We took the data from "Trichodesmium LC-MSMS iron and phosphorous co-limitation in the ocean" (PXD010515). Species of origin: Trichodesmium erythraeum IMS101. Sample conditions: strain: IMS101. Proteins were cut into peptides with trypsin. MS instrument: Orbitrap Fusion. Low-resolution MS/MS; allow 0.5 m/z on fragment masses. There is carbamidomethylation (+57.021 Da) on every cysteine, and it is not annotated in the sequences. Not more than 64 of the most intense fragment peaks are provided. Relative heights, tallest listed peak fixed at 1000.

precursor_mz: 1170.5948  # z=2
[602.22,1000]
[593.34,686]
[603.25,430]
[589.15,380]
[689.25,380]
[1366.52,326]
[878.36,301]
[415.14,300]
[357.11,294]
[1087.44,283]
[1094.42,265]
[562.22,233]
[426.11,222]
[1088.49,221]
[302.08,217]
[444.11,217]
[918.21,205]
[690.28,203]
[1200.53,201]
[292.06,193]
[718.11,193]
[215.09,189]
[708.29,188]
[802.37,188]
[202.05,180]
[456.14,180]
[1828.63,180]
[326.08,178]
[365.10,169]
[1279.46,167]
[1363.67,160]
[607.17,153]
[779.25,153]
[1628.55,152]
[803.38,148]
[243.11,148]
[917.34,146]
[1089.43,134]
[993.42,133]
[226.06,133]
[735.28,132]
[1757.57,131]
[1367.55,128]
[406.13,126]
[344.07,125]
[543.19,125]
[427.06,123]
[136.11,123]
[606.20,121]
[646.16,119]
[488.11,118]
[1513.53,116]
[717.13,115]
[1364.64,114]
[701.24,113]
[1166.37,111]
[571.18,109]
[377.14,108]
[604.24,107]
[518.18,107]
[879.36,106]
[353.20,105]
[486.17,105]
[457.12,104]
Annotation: 377.14 is y3 | 602.22 is y5 | 689.25 is y6 | 802.37 is y7 | 917.34 is y8 | 1087.44 is y10 | 1200.53 is y11 | 1363.67 is y12 | 243.11 is b2 | 444.11 is b4 | 607.17 is b5 | 735.28 is b6 | 488.11 is y4-NH3 | 226.06 is b2-NH3 | 426.11 is b4-H2O | 589.15 is b5-H2O | 717.13 is b6-H2O | 718.11 is b6-NH3 | 215.09 is a2 | 302.08 is a3 | 136.11 is Imm-Y | 603.25 is y5 M+1 | 690.28 is y6 M+1 | 1088.49 is y10 M+1 | 1364.64 is y12 M+1
Shortlist: {"EISNYQLEYLGIDISPQMVK": "99%"}
PTMs: none
Elemental formula: C105H166N24O34S
Calculated mass: 2339.1719 Da
Share of listed intensity explained: 46%
Precursor neutral mass: 2339.175 Da
Residues whose order the peaks leave open: E1-I2, S3-N4, L7-E8, G11-I12, P16-Q17, M18-K20